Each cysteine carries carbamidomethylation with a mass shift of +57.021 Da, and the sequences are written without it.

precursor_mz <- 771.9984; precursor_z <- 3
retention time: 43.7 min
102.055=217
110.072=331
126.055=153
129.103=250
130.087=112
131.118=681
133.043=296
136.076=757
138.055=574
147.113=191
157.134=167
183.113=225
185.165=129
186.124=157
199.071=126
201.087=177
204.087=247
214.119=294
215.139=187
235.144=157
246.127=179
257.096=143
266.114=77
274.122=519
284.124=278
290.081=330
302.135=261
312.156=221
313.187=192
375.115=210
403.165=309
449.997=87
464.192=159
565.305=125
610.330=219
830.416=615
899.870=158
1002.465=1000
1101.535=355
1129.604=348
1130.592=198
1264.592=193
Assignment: LCEIGSDDCYVGDGYSYRGK (very likely)
Precursor mass error: +2.4 ppm | Backbone bonds with an ion: 9 of 19 | Source protein: Factor VII-activating protease (HABP2, A0A5F5PJC3) | Residues: 145-164 | Measured neutral mass: 2312.973 Da | Residues the ladder does not order: L1-C2, G5-C9, G12-D13, G14-Y15, S16-G19
Annotation:
mz,ion
102.06,E immonium
129.10,y1-H2O
130.09,y1-NH3
133.04,C(cam) immonium
136.08,Y immonium
147.11,y1
186.12,y2-H2O
246.13,a2
274.12,b2
375.12,GSDD internal
403.17,b3
610.33,y5
830.42,y7
899.87,y16 2+
1002.47,y9
1101.54,y10
1264.59,y11

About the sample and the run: The sample is from Equus caballus. Conditions of this sample: material: synovial fluid; extract: ProteoMiner depleted. Digestion: trypsin. Run on Q Exactive.